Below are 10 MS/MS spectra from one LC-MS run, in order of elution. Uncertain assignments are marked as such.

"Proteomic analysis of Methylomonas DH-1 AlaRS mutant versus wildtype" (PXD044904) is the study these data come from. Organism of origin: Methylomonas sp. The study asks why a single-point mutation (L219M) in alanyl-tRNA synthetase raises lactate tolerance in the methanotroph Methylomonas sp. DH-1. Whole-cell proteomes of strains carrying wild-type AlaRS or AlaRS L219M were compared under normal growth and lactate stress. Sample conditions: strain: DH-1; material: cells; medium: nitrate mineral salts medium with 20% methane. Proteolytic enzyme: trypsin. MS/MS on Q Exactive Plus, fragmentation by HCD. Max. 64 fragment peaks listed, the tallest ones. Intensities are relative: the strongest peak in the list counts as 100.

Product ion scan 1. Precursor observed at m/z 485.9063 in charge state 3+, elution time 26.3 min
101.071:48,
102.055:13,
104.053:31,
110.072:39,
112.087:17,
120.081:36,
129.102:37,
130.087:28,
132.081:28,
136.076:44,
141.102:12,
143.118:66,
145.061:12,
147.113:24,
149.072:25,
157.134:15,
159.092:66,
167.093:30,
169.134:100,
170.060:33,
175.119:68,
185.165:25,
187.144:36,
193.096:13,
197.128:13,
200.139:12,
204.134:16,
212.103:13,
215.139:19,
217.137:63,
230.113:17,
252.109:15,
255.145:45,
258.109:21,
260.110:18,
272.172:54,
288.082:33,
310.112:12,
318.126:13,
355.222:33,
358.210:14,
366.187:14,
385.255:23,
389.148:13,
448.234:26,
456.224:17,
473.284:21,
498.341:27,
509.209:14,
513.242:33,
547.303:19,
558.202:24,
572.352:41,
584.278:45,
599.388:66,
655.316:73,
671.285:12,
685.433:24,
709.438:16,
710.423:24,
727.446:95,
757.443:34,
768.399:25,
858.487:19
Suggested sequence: WMQELLAAGH[+57.0215]DK
Certainty: 60%
Other possibilities: WMQELLAAGHD[+57.0215]K, 15%; something unlisted, 25%
Neutral mass: 1454.697 Da
Matched peaks under the best match:
101.071 → imm(Q)
102.055 → imm(E)
104.053 → imm(M)
110.072 → imm(H)
129.102 → y1-H2O
130.087 → y1-NH3
147.113 → y1
159.092 → imm(W)
318.126 → b2
389.148 → int. MQE
456.224 → y3
513.242 → y4
558.202 → b4-NH3
584.278 → y5
655.316 → y6
671.285 → b5-NH3
768.399 → y7

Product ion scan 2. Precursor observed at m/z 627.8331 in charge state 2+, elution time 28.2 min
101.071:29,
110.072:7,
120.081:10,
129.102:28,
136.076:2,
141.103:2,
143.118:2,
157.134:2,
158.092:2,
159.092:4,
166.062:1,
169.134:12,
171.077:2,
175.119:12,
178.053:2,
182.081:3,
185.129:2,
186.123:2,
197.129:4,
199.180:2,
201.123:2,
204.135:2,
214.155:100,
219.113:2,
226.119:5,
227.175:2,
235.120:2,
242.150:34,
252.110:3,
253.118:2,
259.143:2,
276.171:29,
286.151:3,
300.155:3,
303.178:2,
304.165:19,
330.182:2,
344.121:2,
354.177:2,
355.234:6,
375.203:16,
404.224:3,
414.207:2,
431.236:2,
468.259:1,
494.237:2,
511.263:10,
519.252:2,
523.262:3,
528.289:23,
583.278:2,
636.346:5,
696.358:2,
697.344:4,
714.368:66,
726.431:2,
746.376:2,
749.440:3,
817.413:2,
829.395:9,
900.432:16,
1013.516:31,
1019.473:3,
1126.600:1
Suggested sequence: [+57.0215]-AILADWPQQR
Certainty: 90%
Calculated monoisotopic mass: 1253.6517 Da
Neutral mass: 1253.652 Da
Matched peaks:
101.071 → a1
157.134 → int. LA-CO
158.092 → y1-NH3
159.092 → imm(W)
175.119 → y1
185.129 → int. LA
199.180 → int. IL-CO
214.155 → a2
226.119 → int. PQ
227.175 → int. IL
242.150 → b2
286.151 → y2-NH3
300.155 → int. LAD
303.178 → y2
354.177 → int. PQQ
355.234 → b3
414.207 → y3-NH3
431.236 → y3
511.263 → y4-NH3
528.289 → y4
697.344 → y5-NH3
714.368 → y5
829.395 → y6
900.432 → y7
1013.516 → y8
1126.600 → y9

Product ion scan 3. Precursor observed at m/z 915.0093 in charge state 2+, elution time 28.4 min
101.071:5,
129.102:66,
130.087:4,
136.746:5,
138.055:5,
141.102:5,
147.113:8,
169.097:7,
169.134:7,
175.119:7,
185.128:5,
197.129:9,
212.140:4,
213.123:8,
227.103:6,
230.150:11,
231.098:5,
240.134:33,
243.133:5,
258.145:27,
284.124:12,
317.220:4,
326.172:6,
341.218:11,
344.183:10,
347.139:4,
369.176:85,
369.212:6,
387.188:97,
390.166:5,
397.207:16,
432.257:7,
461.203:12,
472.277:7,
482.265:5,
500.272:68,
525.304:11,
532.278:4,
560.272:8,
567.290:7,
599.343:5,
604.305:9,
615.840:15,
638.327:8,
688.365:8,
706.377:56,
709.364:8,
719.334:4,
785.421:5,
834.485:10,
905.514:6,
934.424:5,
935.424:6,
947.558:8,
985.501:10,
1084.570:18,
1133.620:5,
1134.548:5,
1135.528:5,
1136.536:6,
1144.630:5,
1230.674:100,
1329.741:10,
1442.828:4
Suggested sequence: [+57.0215]-VTELVPGEIKPYEAVK
Certainty: 70%
Other possibilities: something unlisted, 30%
Neutral mass: 1828.004 Da
Matched peaks:
129.102 → a1
130.087 → y1-NH3
147.113 → y1
169.134 → int. VP-CO
197.129 → int. VP
230.150 → a2
231.098 → int. TE
240.134 → b2-H2O
243.133 → int. EL
258.145 → b2
284.124 → int. PGE
317.220 → y3
326.172 → int. TEL-H2O
344.183 → int. TEL
369.176 → b3-H2O
387.188 → b3
390.166 → int. PYE
397.207 → int. PGEI
461.203 → int. PYEA
472.277 → a4
482.265 → b4-H2O
500.272 → b4
525.304 → int. PGEIK
560.272 → int. PYEAV
599.343 → b5
615.840 → y11++
688.365 → y6-H2O
706.377 → y6
947.558 → y8
1133.620 → y10
1230.674 → y11
1329.741 → y12
1442.828 → y13

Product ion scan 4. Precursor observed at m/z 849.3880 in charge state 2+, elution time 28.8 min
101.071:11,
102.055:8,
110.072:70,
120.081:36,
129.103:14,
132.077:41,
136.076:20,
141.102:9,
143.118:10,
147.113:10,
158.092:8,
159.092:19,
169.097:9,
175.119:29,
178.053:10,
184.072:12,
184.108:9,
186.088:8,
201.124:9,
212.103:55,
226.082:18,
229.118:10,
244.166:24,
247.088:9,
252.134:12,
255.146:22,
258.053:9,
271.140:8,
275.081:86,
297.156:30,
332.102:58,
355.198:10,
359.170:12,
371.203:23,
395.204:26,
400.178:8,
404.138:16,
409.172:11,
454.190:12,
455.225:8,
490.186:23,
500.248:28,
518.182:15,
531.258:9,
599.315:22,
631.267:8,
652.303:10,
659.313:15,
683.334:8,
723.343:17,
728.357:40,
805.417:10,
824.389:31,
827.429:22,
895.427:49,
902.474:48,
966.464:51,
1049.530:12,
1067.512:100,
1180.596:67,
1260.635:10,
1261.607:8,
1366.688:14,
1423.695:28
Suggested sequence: NC[+57.0215]GWLTAATAQE[+57.0215]YR
Certainty: 40%
Other possibilities: something unlisted, 60%
Neutral mass: 1696.761 Da
Matched peaks:
101.071 → imm(Q)
136.076 → imm(Y)
158.092 → y1-NH3
159.092 → imm(W)
175.119 → y1
247.088 → a2
258.053 → b2-NH3
275.081 → b2
332.102 → b3
404.138 → int. C[+57.0215]GW
490.186 → a4
518.182 → b4
631.267 → b5
652.303 → y4
723.343 → y5
824.389 → y6
895.427 → y7
966.464 → y8
1067.512 → y9
1180.596 → y10
1423.695 → y12

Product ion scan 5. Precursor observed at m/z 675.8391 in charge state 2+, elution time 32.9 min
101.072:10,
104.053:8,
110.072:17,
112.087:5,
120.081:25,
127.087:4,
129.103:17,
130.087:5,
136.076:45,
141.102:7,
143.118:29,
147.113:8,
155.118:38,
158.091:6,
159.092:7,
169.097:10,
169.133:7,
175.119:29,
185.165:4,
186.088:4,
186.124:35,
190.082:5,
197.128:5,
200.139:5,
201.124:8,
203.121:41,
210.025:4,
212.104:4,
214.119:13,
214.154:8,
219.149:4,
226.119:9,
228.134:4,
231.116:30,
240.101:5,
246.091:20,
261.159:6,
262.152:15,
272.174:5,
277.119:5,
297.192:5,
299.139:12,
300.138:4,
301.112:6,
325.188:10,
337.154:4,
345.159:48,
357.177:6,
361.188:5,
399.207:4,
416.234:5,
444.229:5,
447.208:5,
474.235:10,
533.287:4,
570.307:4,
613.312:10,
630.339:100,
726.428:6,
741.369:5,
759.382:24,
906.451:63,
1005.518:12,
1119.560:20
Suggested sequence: VMNVFEPGAVMR with an M+1 precursor
Certainty: 99%
Calculated monoisotopic mass: 1348.6632 Da
Neutral mass: 1349.664 Da (M+1 peak)
Matched peaks:
104.053 → imm(M)
112.087 → imm(R-NH3)
120.081 → imm(F)
158.091 → y1-NH3
175.119 → y1
186.124 → int. NV-CO
203.121 → a2
214.119 → int. NV
226.119 → int. PGA
228.134 → int. GAV
231.116 → b2
246.091 → int. MN
277.119 → int. FE
325.188 → int. PGAV
345.159 → b3
361.188 → int. NVF
416.234 → a4
444.229 → b4
533.287 → y5
613.312 → y6-NH3
630.339 → y6
741.369 → y7-H2O
759.382 → y7
906.451 → y8
1005.518 → y9
1119.560 → y10

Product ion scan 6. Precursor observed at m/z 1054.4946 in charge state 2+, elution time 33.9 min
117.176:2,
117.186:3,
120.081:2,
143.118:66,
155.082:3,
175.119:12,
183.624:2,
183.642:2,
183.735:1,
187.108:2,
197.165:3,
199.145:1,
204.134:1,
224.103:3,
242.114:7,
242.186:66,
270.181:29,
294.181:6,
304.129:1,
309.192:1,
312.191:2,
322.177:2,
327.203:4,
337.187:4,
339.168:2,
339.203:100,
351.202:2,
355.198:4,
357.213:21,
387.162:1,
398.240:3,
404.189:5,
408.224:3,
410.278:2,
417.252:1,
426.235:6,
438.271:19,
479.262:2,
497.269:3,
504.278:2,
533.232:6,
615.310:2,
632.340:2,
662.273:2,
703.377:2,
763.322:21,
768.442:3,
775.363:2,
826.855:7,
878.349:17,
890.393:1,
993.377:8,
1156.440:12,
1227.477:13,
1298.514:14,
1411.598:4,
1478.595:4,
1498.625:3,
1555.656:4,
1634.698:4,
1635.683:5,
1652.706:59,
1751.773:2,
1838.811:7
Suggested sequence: [+57.0215]-LVSVPGSLAAYDDTEENDR
Certainty: 70%
Other possibilities: something unlisted, 30%
Neutral mass: 2106.975 Da
Matched peaks:
143.118 → a1
155.082 → int. PG
175.119 → y1
187.108 → int. VS
224.103 → int. PGS-H2O
242.114 → int. PGS
242.186 → a2
270.181 → b2
339.203 → b3-H2O
355.198 → int. PGSL
357.213 → b3
387.162 → y3-NH3
404.189 → y3
426.235 → int. PGSLA
438.271 → b4-H2O
497.269 → int. PGSLAA
533.232 → y4
662.273 → y5
763.322 → y6
826.855 → y15++
878.349 → y7
993.377 → y8
1156.440 → y9
1227.477 → y10
1298.514 → y11
1411.598 → y12
1498.625 → y13
1555.656 → y14
1634.698 → y15-H2O
1635.683 → y15-NH3
1652.706 → y15
1751.773 → y16
1838.811 → y17

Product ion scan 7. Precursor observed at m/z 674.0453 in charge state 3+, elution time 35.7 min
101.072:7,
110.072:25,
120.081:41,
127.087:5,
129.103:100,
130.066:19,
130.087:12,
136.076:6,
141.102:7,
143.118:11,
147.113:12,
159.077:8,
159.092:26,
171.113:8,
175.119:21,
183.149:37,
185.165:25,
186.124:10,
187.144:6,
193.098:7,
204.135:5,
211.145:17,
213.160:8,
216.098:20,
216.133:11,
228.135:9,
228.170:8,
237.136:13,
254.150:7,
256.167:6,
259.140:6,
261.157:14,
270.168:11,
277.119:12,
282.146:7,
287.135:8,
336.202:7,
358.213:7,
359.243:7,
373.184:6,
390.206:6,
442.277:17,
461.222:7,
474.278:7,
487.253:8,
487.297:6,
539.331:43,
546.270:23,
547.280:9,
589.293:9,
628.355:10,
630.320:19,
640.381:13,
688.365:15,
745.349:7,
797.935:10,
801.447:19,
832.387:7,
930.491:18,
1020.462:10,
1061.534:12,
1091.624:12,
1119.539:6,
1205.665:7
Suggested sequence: SKPIFEINPDHAIVQALK
Certainty: 70%
Other possibilities: something unlisted, 30%
Neutral mass: 2019.114 Da
Matched peaks:
101.072 → imm(Q)
110.072 → imm(H)
120.081 → imm(F)
129.103 → y1-H2O
130.087 → y1-NH3
147.113 → y1
216.133 → b2
797.935 → y14++
1091.624 → y10
1205.665 → y11

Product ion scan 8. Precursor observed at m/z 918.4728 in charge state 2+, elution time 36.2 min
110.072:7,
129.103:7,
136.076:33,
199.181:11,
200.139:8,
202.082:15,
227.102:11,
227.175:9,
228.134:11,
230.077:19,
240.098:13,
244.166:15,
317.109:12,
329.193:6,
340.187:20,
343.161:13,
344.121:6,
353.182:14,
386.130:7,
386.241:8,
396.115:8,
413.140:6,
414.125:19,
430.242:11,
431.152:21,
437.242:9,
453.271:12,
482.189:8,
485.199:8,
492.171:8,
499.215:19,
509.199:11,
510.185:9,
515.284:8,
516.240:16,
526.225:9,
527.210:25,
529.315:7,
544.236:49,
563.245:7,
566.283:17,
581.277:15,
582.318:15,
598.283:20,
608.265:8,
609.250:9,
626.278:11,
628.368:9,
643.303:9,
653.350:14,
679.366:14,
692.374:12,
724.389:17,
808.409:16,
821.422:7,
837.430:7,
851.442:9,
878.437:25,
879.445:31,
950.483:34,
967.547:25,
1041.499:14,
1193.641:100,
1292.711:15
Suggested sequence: SNDNLVPEPLELEAAPK
Certainty: 99%
Calculated monoisotopic mass: 1834.9313 Da
Neutral mass: 1834.931 Da
Matched peaks:
129.103 → y1-H2O
202.082 → b2
244.166 → y2
317.109 → b3
340.187 → int. EPL
343.161 → int. DNL
344.121 → int. NDN
386.241 → y4
413.140 → b4-H2O
414.125 → b4-NH3
431.152 → b4
437.242 → int. PEPL
453.271 → int. PLEL
515.284 → y5
516.240 → a5
526.225 → b5-H2O
527.210 → b5-NH3
544.236 → b5
566.283 → int. PEPLE
626.278 → b6-NH3
628.368 → y6
643.303 → b6
653.350 → int. PLELEA
679.366 → int. PEPLEL
967.547 → y9
1193.641 → y11
1292.711 → y12

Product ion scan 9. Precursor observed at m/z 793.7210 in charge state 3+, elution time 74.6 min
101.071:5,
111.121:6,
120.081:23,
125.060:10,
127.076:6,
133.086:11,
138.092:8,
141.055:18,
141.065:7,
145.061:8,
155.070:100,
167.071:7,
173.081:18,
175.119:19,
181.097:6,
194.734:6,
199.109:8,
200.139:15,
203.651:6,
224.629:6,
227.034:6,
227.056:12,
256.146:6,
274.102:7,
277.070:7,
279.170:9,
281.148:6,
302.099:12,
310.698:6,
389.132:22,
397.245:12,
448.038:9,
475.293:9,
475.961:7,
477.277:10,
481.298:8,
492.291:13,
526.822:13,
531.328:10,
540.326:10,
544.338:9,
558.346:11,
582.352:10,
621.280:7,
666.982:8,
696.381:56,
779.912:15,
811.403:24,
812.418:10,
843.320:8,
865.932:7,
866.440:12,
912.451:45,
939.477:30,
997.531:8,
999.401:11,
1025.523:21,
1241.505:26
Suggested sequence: SGEDIFGDGVLEILTDGFGFLR + a sodium ion in place of a proton (+21.982 Da) (site open)
Certainty: 90%
Neutral mass: 2378.141 Da
Matched peaks:
120.081 → imm(F)
145.061 → b2
175.119 → y1
274.102 → b3
302.099 → int. GED
389.132 → b4
492.291 → y4
696.381 → y6
811.403 → y7
843.320 → b8
865.932 → y16++
866.440 → y16++ isotope
912.451 → y8
939.477 → y17++
999.401 → b10
1025.523 → y9

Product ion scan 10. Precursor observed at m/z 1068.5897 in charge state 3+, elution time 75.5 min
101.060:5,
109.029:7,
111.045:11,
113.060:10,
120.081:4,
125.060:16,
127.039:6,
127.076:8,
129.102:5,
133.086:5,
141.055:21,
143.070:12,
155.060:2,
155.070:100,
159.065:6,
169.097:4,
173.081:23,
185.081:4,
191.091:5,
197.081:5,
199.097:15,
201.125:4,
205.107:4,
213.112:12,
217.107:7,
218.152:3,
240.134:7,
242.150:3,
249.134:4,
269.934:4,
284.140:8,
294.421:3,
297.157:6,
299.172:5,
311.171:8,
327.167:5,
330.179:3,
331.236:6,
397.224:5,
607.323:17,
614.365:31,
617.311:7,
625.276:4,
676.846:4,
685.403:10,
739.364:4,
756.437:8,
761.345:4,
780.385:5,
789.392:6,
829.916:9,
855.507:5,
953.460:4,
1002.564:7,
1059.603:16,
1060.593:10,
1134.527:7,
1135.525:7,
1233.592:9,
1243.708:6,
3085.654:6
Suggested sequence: AAPAPAQPDDSIVSGVTVIGLAIGFVAAPWLAK with an M+1 precursor
Certainty: 90%
Calculated monoisotopic mass: 3201.7438 Da
Neutral mass: 3202.747 Da (M+1 peak)
Matched peaks:
120.081 → imm(F)
129.102 → y1-H2O
201.125 → y2-NH3
218.152 → y2
240.134 → b3
242.150 → int. GLA
297.157 → int. PAQ
299.172 → y5-NH3++
311.171 → b4
331.236 → y3
397.224 → int. PWL
607.323 → b7
614.365 → y5
685.403 → y6
756.437 → y7
855.507 → y8
1002.564 → y9
1059.603 → y10
1134.527 → b12
1135.525 → b12 isotope
1233.592 → b13
1243.708 → y12